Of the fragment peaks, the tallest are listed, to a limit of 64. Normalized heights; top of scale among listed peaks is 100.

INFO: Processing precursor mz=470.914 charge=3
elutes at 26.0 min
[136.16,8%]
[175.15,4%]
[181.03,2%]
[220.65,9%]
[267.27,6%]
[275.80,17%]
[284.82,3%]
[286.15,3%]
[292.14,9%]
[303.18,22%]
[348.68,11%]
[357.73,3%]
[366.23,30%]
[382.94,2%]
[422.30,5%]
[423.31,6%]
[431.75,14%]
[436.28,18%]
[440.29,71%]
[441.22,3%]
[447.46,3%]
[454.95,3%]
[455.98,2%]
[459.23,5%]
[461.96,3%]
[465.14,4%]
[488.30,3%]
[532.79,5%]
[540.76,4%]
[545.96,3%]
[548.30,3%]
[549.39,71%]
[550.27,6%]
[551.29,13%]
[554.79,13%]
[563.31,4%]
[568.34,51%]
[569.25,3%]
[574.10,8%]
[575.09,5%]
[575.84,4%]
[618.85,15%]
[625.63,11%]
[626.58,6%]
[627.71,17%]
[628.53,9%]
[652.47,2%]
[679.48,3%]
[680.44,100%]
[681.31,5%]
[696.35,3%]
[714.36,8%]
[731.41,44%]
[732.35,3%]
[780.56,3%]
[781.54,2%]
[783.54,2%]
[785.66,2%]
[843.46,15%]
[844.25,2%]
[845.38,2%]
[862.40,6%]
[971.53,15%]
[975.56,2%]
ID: (tmtpro)-MLMYQHQR (99%)
Formula: C55[13C]7H100N16[15N]2O15S2
Bond coverage: 7 of 7
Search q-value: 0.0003
Source protein: tRNA (guanine(26)-N(2))-dimethyltransferase (TRMT1, Q9NXH9)
Residues: 215-222
Observed mass: 1409.720 Da
Identified fragments:
- 136.16: immonium Y
- 175.15: y1
- 220.65: y3²⁺
- 284.82: y4²⁺
- 286.15: y2-NH3
- 303.18: y2
- 366.23: y5²⁺
- 431.75: y6²⁺
- 436.28: b1
- 440.29: y3
- 441.22: y3 isotope
- 488.30: y7²⁺
- 549.39: b2
- 550.27: b2 isotope
- 551.29: y4-NH3
- 554.79: b6²⁺
- 568.34: y4
- 569.25: y4 isotope
- 618.85: b7²⁺
- 652.47: a3
- 680.44: b3
- 681.31: b3 isotope
- 714.36: y5-NH3
- 731.41: y5
- 732.35: y5 isotope
- 843.46: b4
- 862.40: y6
- 971.53: b5
- 975.56: y7

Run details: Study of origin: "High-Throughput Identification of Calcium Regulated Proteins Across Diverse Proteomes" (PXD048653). The sample was taken from Homo sapiens. The sample: strain: HEK293T; material: cell lysate, soluble fraction after heating; treatment: thermal gradient 42-62 °C (PISA); fraction: 2. Peptides were produced with trypsin as the protease. Fragmentation was carried out by CID, with Orbitrap Eclipse as the instrument. The fragment scans are low resolution (about ±0.5 m/z).